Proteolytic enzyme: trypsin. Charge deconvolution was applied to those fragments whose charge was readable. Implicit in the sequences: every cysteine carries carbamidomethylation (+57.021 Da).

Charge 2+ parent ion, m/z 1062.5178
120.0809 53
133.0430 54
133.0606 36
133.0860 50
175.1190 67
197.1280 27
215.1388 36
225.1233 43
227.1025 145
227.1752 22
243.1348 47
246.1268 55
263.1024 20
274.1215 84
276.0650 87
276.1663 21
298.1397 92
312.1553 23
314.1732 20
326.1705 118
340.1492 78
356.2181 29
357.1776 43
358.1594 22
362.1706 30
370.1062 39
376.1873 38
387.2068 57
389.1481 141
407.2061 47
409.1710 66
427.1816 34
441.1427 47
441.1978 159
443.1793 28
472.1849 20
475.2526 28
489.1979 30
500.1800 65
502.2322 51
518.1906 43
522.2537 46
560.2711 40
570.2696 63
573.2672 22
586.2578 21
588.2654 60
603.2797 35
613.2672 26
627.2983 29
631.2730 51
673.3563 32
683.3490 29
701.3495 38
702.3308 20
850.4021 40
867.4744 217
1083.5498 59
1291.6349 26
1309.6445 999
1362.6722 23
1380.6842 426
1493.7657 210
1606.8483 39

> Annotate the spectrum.
C(cam) immonium = 133.0430, y(1) = 175.1190, a(2) = 215.1388, b(2)-H2O = 225.1233, int(PE) = 227.1025, int(LL) = 227.1752, b(2) = 243.1348, int(CL-CO) = 246.1268, int(CL) = 274.1215, int(DC) = 276.0650, y(2) = 276.1663, int(APE) = 298.1397, b(3)-H2O = 340.1492, b(3) = 358.1594, int(CLL) = 387.2068, int(LDC) = 389.1481, y(3) = 407.2061, int(PETD) = 443.1793, b(4)-H2O = 500.1800, int(LDCL) = 502.2322, b(4) = 518.1906, y(4) = 570.2696, a(5) = 603.2797, b(5)-H2O = 613.2672, int(PETDAL) = 627.2983, b(5) = 631.2730, y(5) = 683.3490, y(7) = 867.4744, y(9) = 1083.5498, y(11)-H2O = 1291.6349, y(11) = 1309.6445, y(12)-H2O = 1362.6722, y(12) = 1380.6842, y(13) = 1493.7657, y(14) = 1606.8483

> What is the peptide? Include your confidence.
{"ELDCLLAPETDALLYMTR": "99%"}

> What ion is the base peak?
m/z 1309.6445: y(11), the last 11 residues (PETDALLYMTR), charge 1+.